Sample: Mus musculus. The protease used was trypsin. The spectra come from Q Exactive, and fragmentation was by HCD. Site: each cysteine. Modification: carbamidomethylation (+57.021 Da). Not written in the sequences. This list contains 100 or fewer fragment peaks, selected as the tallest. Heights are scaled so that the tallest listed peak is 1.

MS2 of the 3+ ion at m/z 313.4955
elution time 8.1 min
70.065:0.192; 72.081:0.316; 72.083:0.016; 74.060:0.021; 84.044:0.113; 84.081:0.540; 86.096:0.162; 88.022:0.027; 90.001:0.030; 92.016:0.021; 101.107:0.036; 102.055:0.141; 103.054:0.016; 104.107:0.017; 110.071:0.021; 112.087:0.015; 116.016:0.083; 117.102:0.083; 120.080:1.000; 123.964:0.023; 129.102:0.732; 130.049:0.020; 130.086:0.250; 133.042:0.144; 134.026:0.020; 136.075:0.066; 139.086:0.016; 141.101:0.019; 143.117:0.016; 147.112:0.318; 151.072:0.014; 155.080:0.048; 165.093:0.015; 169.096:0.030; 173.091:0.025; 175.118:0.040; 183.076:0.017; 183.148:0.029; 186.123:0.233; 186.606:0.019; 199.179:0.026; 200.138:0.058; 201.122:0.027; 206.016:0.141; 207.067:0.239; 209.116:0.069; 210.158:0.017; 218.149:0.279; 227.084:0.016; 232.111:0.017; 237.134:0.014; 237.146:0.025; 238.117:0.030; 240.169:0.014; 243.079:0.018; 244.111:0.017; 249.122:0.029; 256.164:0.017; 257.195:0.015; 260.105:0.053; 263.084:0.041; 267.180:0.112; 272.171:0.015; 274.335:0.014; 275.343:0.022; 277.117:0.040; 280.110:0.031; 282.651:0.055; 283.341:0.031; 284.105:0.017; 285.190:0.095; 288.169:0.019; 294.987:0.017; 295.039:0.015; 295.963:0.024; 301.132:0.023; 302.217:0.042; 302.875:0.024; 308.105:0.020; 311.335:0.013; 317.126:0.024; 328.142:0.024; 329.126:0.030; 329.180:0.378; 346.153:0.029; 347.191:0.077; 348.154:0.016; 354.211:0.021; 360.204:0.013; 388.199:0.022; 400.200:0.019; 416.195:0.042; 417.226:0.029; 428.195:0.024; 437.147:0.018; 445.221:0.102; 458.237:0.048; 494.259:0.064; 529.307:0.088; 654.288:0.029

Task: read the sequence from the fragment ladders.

Precursor m/z 313.4955, charge 3+, neutral mass 937.465 Da.

y series (read from the C-terminus; start 19.018, water plus a proton):
y1 147.112: +128.094 = K
y2 218.149: +71.037 = A
y3 347.191: +129.042 = E
y4 494.259: +147.068 = F
y5 654.288: +160.029 = C(+57.02)
What is left from the last y ion to MH+: 284.18 = a gap that fits K + R (order open)

b ions: N-terminus first, starting mass one proton (1.007):
b2 186.123: +185.116 = a gap that fits G + K (order open)
b3 285.190: +99.067 = V
b4 445.221: +160.031 = C(+57.02)

Reading, N- to C-terminus: {185.116}VCFEAK (unresolved stretches are given as masses).

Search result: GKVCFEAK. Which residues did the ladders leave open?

GK weighs 185.116, for the gap of 185.116.
Peptide mass: 937.469 Da (calculated).

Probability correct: 0.99
Fragment assignments: V immonium (72.08) | y(1)^2+ (74.06) | E-H2O immonium (84.04) | K-NH3 immonium (84.08) | K immonium (101.11) | E immonium (102.06) | F immonium (120.08) | y(1)-H2O (129.10) | y(1)-NH3 (130.09) | C(cam) immonium (133.04) | y(1) (147.11) | y(3)-H2O^2+ (165.09) | b(2)-NH3 (169.10) | b(2) (186.12) | y(2)-H2O (200.14) | y(2)-NH3 (201.12) | y(2) (218.15) | internal VC-CO (232.11) | internal FE-CO (249.12) | a(3) (257.20) | internal VC (260.11) | b(3)-H2O (267.18) | internal FE (277.12) | internal CF-CO (280.11) | b(3) (285.19) | internal CF (308.11) | y(3)-H2O (329.18) | y(3) (347.19) | internal FEA (348.15) | internal KVC (388.20) | a(4) (417.23) | b(4)-NH3 (428.20) | internal CFE (437.15) | b(4) (445.22) | y(4) (494.26) | y(5) (654.29)